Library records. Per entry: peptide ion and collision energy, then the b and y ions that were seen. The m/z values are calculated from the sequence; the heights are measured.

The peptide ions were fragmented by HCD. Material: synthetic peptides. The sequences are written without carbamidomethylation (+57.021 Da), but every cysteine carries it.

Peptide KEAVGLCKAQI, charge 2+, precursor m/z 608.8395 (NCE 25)
* 258.145;23.9 (b2)
* 260.160;22.0 (y2)
* 329.182;24.0 (b3)
* 428.250;49.1 (b4)
* 459.293;20.7 (y4)
* 479.263;13.8 (b9^2)
* 485.272;27.8 (b5)
* 543.292;100.0 (b10^2)
* 598.356;29.2 (b6)
* 619.323;28.2 (y5)
* 789.429;81.9 (y7)
* 886.482;35.5 (b8)
* 888.497;33.9 (y8)
* 957.519;44.8 (b9)
* 959.534;42.2 (y9)
* 1088.577;45.7 (y10)

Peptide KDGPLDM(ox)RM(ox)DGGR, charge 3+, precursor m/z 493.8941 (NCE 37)
* 175.119;15.5 (y1)
* 232.140;5.3 (y2)
* 244.129;13.4 (b2)
* 289.162;100.0 (y3)
* 301.151;4.9 (b3)
* 354.166;2.3 (y6^2)
* 387.179;6.5 (b7^2)
* 398.203;1.4 (b4)
* 404.189;13.0 (y4)
* 427.684;20.1 (y7^2)
* 485.197;2.0 (y8^2)
* 511.287;3.8 (b5)
* 551.224;3.9 (y5)
* 618.777;18.0 (y11^2)
* 626.314;24.2 (b6)
* 676.290;9.5 (y12^2)
* 773.350;3.6 (b7)

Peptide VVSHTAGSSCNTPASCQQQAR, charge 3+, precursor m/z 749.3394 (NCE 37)
* 175.119;9.9 (y1)
* 199.144;8.2 (b2)
* 246.156;7.1 (y2)
* 374.215;9.2 (y3)
* 423.235;3.4 (b4)
* 502.273;11.1 (y4)
* 523.246;17.5 (y9^2)
* 524.283;10.3 (b5)
* 595.320;4.8 (b6)
* 630.332;10.7 (y5)
* 652.341;9.3 (b7)
* 739.373;7.5 (b8)
* 790.362;20.8 (y6)
* 877.394;44.7 (y7)
* 948.432;23.7 (y8)
* 986.436;5.2 (b10)
* 1045.484;100.0 (y9)
* 1100.479;6.8 (b11)

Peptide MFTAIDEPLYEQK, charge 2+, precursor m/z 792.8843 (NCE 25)
* 147.113;4.7 (y1)
* 275.171;8.7 (y2)
* 279.116;31.7 (b2)
* 380.164;24.7 (b3)
* 404.214;10.9 (y3)
* 451.201;21.1 (b4)
* 564.285;8.6 (b5)
* 567.277;11.1 (y4)
* 567.787;6.8 (y9^2)
* 653.830;6.2 (y11^2)
* 679.312;3.7 (b6)
* 680.361;1.1 (y5)
* 727.364;3.0 (y12^2)
* 777.414;50.4 (y6)
* 808.355;4.3 (b7)
* 905.407;1.1 (b8)
* 906.457;20.4 (y7)
* 1018.491;1.7 (b9)
* 1021.484;100.0 (y8)
* 1134.568;55.8 (y9)
* 1181.555;1.5 (b10)
* 1205.605;38.1 (y10)
* 1306.652;51.1 (y11)
* 1310.597;1.5 (b11)
* 1438.656;1.3 (b12)
* 1453.721;4.2 (y12)